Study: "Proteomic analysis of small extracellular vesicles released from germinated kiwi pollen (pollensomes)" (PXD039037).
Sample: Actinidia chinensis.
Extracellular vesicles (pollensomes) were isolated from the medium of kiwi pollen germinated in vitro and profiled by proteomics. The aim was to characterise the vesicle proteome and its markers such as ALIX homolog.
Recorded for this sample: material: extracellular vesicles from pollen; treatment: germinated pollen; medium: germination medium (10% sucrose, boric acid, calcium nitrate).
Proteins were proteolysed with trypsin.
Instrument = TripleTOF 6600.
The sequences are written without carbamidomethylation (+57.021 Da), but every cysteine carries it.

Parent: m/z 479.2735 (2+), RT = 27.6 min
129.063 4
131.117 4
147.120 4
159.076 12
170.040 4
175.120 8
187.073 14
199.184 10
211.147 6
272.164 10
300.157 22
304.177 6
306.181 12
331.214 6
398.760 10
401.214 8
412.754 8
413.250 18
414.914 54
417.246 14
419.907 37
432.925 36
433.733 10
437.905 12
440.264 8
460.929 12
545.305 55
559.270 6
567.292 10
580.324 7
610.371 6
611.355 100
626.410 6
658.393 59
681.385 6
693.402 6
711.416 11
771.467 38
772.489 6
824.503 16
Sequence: GEILQLER
Posterior probability: 99%
PTMs: none | Calculated mass: 956.5291 Da | Cleavages seen: 5 of 7 | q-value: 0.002 | Residues the ladder does not order: G1-E2, L6-E7
Marked peaks: y_1 = 175.120, y_3 = 417.246, y_4 = 545.305, y_5 = 658.393, y_6 = 771.467, b_2 = 187.073, b_3 = 300.157, a_2 = 159.076, a_3 = 272.164